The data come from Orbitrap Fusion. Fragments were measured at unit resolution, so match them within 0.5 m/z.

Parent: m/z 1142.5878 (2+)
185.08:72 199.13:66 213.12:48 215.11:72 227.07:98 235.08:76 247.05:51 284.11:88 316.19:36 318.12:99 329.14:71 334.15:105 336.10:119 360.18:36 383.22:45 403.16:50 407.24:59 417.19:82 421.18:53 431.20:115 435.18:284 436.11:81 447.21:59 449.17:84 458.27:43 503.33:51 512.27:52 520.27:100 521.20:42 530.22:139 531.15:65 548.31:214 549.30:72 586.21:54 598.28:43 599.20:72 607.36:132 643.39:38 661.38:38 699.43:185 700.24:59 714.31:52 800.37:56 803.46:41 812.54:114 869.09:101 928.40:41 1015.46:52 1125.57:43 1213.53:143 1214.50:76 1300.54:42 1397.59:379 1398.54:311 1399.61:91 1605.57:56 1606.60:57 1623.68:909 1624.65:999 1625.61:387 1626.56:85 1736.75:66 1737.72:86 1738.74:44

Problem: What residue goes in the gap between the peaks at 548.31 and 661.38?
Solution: A residue mass of 113.08, that of leucine or isoleucine (L/I), matches the observed gap of 113.07.

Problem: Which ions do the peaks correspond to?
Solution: y15 iso1 (1624.65) | y15 (1623.68) | y13 (1397.59) | y13 iso1 (1398.54) | b5 (548.31) | y6 or y13++ (699.43) | y11 (1213.53) | b5-H2O (530.22) | y11++ (607.36) | b4-H2O (431.20) | y15++ (812.54) | y16++ (869.09) | a5 (520.27) | b3-H2O (284.11) | y16 iso1 (1737.72) | b4 (449.17) | y11 iso1 (1214.50) | b5 iso1 (549.30) | b2 (215.11) | y1 (185.08) | y3 (329.14) | y16 (1736.75) | b5-H2O iso1 (531.15) | y7 (800.37) | y5 (586.21) | a4 (421.18) | y9 (1015.46) | y4 (458.27) | y11-H2O++ (598.28) | y12 (1300.54) | y15-H2O++ (803.46) | y8 (928.40) | b6 (661.38) | b6-H2O (643.39)

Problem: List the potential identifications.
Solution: {"ITSFVIPEPSPTSQTIQEGSR[Label:13C(6)15N(4)]": "secure"}

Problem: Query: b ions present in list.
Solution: b2, b4, b5 and b6.

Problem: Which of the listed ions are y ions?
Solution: y1, y3, y4, y5, y7, y8, y9, y11, y12, y13, y15 and y16.